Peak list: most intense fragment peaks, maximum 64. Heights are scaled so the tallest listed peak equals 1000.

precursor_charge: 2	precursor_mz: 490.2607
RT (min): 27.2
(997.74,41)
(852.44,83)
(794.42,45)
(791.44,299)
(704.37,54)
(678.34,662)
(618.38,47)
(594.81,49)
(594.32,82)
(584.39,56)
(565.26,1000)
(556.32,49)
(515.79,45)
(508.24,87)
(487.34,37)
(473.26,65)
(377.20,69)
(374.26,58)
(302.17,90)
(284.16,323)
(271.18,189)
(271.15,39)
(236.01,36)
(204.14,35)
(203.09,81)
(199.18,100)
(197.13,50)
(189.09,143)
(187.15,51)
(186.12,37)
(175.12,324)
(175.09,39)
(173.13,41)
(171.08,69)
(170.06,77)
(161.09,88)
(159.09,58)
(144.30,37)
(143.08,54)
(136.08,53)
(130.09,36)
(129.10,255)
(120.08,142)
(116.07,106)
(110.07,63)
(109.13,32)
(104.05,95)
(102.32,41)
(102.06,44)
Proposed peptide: STLLGMMAR [0.99]
Mods: none
Molecular formula: C40H74N12O12S2
Precursor mass error: +7.9 ppm
Intensity explained: 60%
Backbone bonds with an ion: 6 of 8
Organism: Acididesulfobacillus acetoxydans
Order not shown by the fragments: S1-T2, M7-A8
Peak identities:
104.05	immonium M
161.09	a2
171.08	b2-H2O
175.09	int MA-CO
175.12	y1
189.09	b2
203.09	int MA
284.16	b3-H2O
302.17	b3
377.20	y3
508.24	y4
565.26	y5
678.34	y6
791.44	y7

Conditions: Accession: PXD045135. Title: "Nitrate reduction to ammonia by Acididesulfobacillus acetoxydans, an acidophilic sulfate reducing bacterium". Derived from Acididesulfobacillus acetoxydans. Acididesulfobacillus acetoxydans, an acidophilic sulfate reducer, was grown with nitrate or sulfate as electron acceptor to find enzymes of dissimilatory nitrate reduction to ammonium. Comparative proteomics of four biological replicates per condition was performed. The sample: strain: DSM 29876; material: cells; medium: anoxic basal medium with glycerol and yeast extract; time: mid-exponential phase; treatment: sulfate as electron acceptor (20 mM sulfate). Digested with trypsin. For these measurements the instrument was Orbitrap Exploris 480 and fragmentation was done by HCD.